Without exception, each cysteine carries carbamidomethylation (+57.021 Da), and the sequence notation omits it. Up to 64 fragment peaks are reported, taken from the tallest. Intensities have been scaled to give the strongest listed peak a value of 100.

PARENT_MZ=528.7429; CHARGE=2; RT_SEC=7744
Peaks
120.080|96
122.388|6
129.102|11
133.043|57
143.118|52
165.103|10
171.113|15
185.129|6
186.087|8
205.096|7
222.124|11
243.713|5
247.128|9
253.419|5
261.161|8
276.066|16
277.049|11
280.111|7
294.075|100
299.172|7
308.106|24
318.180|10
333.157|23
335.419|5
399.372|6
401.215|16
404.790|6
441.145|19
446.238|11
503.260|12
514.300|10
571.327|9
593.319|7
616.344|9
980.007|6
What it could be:
1. GLFGQLFCD (0.99)
Modified residues: only the fixed ones | Chemical formula: C48H69N11O14S | Calculated monoisotopic mass: 1055.4746 Da | Mass error: -3.2 ppm | Matched intensity: 78% | Cleavages seen: 5 of 8 | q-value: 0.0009 | From protein: Ubiquitin-like modifier-activating enzyme 1 (Uba1, G3IBG3) | Protein's organism: Cricetulus griseus | Order taken from the database: G1-L2, G4-Q5, C8-D9
Matched peaks: imm(F) (120.080), imm(C(cam)) (133.043), a2 (143.118), b2 (171.113), GQ internal (186.087), FG internal (205.096), LF internal (261.161), y2-H2O (276.066), FC-CO internal (280.111), y2 (294.075), GQL internal (299.172), FC internal (308.106), b3 (318.180), FGQ internal (333.157), y3 (441.145), LFGQ internal (446.238), b5 (503.260), b6 (616.344)

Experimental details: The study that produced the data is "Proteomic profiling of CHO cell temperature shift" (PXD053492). Organism(s): Cricetulus griseus. Cells were lysed in RIPA buffer with sonication, then digested with trypsin by semi-automated SP3. Peptides were separated by nano C18 reversed-phase LC with a 150 min gradient and analysed by Orbitrap DDA (top 20 HCD) in positive mode. The enzyme used for digestion was trypsin. For these measurements the instrument was Orbitrap Eclipse and fragmentation was done by HCD.